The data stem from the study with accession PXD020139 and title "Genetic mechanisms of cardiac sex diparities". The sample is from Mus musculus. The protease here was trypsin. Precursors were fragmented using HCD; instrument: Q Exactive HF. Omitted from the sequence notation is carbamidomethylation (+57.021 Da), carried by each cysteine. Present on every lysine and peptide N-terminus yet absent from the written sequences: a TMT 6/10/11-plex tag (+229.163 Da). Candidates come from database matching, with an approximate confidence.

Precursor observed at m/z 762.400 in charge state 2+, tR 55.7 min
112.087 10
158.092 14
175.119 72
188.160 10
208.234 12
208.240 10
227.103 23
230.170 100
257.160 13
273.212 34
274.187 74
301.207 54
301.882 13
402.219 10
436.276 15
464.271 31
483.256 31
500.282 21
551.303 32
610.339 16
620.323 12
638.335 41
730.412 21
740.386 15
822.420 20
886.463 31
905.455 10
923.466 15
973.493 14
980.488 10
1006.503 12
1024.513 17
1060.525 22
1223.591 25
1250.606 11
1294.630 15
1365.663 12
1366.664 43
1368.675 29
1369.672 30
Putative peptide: AYSSPSTTPEVR, 0.99
Mods: only the fixed ones
Theoretical neutral mass: 1522.7830 Da
Explained intensity: 77%
Order not shown by the fragments: P5-S6, P9-E10
Assigned peaks:
  112.087 imm R-NH3
  158.092 y1-NH3+
  175.119 y1+
  227.103 internal-PE
  230.170 tag ion
  257.160 y2-NH3+
  273.212 a1+
  274.187 y2+
  301.207 b1+
  436.276 a2+
  464.271 b2+
  483.256 y4-NH3+
  500.282 y4+
  551.303 b3+
  610.339 a4+
  620.323 b4-H2O+
  638.335 b4+
  822.420 b6+
  886.463 y8+
  905.455 b7-H2O+
  923.466 b7+
  973.493 y9+
  1006.503 b8-H2O+
  1024.513 b8+
  1060.525 y10+
  1223.591 y11+
  1250.606 b10+